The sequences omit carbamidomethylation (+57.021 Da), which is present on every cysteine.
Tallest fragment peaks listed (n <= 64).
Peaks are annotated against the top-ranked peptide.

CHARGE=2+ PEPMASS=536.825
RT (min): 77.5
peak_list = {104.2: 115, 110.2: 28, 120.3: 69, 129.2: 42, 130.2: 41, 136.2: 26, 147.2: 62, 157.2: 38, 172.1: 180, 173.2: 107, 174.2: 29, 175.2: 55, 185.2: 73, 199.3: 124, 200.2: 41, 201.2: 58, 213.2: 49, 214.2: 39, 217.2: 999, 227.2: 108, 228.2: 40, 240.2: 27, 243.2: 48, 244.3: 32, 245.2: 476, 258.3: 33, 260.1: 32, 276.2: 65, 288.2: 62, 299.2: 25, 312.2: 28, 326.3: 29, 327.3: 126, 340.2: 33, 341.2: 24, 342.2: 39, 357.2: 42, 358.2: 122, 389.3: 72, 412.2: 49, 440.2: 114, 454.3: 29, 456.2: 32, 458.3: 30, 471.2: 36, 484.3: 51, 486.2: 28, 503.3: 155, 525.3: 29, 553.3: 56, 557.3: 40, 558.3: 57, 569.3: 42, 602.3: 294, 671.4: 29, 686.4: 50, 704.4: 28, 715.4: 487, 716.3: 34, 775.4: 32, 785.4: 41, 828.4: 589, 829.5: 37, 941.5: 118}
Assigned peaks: 147.2 y1 +K, 276.2 y2 +E, 389.3 y3 +I, 503.3 y4 +N, 602.3 y5 +V, 715.4 y6 +L, 828.4 y7 +I, 941.5 y8 +L, 245.2 b2 +ML, 358.2 b3 +I, 129.2 y1-H2O, 486.2 y4-NH3, 227.2 b2-H2O, 340.2 b3-H2O, 217.2 a2, 716.3 y6 isotope, 829.5 y7 isotope
Proposed peptides:
#1 MLILVNIEK | 99%
Chemical formula: C49H89N11O13S
Monoisotopic mass: 1071.6362 Da
Matched intensity: 61%
Bond coverage: 8 of 8
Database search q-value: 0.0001
Observed mass: 1071.635 Da

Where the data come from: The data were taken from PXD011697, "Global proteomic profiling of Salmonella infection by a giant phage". The analysed material came from Salmonella phage SPN3US. Sample details: material: cells; medium: M9CA medium with glucose. The peptides result from digestion with trypsin. Instrument for these spectra: Orbitrap Fusion Lumos. Fragments were measured at unit resolution, so match them within 0.5 m/z.